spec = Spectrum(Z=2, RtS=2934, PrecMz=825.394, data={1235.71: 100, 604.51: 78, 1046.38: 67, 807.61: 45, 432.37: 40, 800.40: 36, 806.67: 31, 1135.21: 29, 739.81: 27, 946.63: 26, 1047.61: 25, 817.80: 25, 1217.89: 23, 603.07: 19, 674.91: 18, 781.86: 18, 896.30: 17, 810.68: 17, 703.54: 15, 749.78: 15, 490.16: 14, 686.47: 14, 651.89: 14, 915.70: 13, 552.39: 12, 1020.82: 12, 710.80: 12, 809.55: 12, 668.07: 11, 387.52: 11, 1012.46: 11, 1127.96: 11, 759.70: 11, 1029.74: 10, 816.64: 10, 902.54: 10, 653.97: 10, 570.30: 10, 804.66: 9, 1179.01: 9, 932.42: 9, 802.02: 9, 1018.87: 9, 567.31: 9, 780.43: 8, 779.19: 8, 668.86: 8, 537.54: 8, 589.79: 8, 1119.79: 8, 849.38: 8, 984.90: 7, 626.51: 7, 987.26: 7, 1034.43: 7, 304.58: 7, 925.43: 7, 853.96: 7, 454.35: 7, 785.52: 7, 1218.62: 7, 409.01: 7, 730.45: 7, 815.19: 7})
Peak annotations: {"432.37": "y4", "604.51": "y6 +GD", "703.54": "y7 +V", "946.63": "y9 +EN", "1047.61": "y10 +T", "1235.71": "y12 +GM", "674.91": "y13++ +I", "1218.62": "b12", "730.45": "y14-H2O++", "454.35": "b5-H2O", "686.47": "b7-H2O or y7-NH3", "816.64": "prec-H2O++"}
Candidates: {"TAEIGMTENVGDSGLR": "almost certain"}
Monoisotopic mass: 1648.7726 Da | Explained intensity: 32% | Backbone bonds with an ion: 7 of 15 | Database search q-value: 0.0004 | Source protein: Pleckstrin homology domain-containing family G member 4B (PLEKHG4B, Q96PX9) | Species: Homo sapiens | Order not fixed by the main ion series: T1-E3, G5-M6, E8-N9, G11-D12, S13-R16

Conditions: Sample organism: Homo sapiens. Sample conditions: strain: PC-3; material: cells; health: lung adenocarcinoma. The enzyme used for digestion was trypsin. Spectra were recorded on LTQ Orbitrap using CID fragmentation. MS2 resolution: low (0.5 m/z tolerance).